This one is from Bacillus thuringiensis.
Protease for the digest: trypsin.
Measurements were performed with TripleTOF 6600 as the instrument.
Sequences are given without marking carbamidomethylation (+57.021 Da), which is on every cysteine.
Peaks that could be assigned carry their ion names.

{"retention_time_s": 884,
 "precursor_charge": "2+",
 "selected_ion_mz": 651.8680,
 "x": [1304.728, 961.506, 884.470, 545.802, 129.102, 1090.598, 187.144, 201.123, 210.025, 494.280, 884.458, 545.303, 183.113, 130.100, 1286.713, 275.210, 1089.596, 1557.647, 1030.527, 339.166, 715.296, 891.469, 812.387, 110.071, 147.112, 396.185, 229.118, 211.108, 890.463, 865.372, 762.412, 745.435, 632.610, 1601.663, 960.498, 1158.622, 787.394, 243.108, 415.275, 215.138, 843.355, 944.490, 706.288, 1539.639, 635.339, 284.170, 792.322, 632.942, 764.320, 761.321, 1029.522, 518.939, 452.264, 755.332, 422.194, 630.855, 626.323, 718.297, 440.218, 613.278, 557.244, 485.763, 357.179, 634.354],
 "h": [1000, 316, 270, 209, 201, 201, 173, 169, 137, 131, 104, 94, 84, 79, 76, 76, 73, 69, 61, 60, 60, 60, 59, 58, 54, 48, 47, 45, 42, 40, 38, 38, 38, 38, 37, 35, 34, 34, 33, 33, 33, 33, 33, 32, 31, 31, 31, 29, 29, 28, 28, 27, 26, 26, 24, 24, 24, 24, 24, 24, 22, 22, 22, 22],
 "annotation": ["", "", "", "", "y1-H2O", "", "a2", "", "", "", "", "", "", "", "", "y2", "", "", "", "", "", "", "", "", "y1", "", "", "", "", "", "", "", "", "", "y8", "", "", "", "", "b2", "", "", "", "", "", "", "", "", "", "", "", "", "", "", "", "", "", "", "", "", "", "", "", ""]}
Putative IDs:
1) TIKAEQDLEKK	0.90
Molecular formula: C56H99N15O20
Monoisotopic mass: 1301.7191 Da
Precursor mass error: +1.8 ppm
Share of listed intensity explained: 11%
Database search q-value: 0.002